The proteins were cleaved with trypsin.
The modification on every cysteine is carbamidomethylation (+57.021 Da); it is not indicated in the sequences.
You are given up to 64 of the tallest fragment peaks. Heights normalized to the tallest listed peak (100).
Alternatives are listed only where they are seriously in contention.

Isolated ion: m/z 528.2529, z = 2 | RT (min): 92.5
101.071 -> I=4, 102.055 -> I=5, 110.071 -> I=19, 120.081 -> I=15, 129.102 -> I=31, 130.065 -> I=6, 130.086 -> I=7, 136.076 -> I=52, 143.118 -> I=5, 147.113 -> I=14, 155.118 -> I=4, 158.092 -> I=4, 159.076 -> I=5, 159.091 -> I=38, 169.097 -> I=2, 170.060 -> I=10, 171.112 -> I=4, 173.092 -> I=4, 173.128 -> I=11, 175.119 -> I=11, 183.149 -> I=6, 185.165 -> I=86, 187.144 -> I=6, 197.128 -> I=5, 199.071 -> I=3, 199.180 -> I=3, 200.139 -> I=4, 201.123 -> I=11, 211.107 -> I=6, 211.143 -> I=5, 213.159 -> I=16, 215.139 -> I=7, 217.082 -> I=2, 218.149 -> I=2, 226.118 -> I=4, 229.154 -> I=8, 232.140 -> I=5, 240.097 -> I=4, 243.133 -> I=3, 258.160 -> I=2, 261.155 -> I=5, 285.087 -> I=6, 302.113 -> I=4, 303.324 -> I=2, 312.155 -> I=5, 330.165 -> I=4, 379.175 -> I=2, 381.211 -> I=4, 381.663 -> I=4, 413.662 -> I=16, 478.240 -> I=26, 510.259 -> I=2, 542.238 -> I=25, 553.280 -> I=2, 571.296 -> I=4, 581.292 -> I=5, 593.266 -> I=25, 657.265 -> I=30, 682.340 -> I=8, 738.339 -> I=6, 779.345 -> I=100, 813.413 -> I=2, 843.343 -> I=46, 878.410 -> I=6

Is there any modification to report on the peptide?
Yes. What should be reported: oxidation on M6.

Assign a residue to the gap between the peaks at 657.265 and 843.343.
It works out to 186.078, which fits tryptophan (W) (residue mass 186.079).

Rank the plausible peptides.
{"LVWDYM[Oxidation]GR": "very high"}

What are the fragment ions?
175.12 y1; 232.14 y2; 379.18 y3; 542.24 y4; 657.27 y5; 843.34 y6; 213.16 b2; 158.09 y1-NH3; 478.24 y4-CH4SO; 593.27 y5-CH4SO; 779.35 y6-CH4SO; 413.66 y6-NH3^2; 878.41 y7-CH4SO; 185.17 a2; 302.11 int. WD; 136.08 imm Y; 159.09 imm W